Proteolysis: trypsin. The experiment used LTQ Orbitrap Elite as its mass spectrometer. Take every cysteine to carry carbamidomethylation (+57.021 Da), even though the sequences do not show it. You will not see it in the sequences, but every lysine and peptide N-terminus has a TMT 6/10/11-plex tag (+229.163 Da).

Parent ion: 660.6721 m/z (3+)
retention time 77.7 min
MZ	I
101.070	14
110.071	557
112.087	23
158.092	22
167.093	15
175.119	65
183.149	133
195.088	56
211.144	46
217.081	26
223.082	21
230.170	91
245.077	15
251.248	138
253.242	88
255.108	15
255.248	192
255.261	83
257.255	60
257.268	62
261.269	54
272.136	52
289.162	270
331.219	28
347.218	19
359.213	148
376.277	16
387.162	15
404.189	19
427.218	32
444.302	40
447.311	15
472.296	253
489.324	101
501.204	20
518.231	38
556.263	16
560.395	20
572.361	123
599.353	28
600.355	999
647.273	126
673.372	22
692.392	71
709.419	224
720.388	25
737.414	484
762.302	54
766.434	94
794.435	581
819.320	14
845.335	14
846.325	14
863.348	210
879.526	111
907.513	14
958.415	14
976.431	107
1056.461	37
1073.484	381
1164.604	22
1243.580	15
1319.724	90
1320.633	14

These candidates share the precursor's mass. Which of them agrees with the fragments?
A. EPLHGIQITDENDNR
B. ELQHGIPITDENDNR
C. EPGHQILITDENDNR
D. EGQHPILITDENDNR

Best fit: B
Matched b and y ions by option: 9 for A, 16 for B, 9 for C and 9 for D.

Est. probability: 99%
Interpreted peaks: 101.07 immonium Q; 110.07 immonium H; 112.09 immonium R-NH3; 158.09 y1-NH3+; 167.09 internal HG-CO; 175.12 y1+; 183.15 internal IP-CO; 195.09 internal HG; 211.14 internal IP; 217.08 internal TD; 230.17 tag ion; 245.08 internal DE; 272.14 y2-NH3+; 289.16 y2+; 331.22 a1+; 359.21 b1+; 387.16 y3-NH3+; 404.19 y3+; 427.22 internal PITD; 444.30 a2+; 472.30 b2+; 501.20 y4-NH3+; 518.23 y4+; 556.26 internal PITDE; 572.36 a3+; 600.36 b3+; 647.27 y5+; 709.42 a4+; 720.39 b4-NH3+; 737.41 b4+; 762.30 y6+; 794.44 b5+; 845.34 y7-H2O+; 846.33 y7-NH3+; 863.35 y7+; 879.53 a6+; 907.51 b6+; 958.42 y8-H2O+; 976.43 y8+; 1056.46 y9-NH3+; 1073.48 y9+; 1243.58 y11+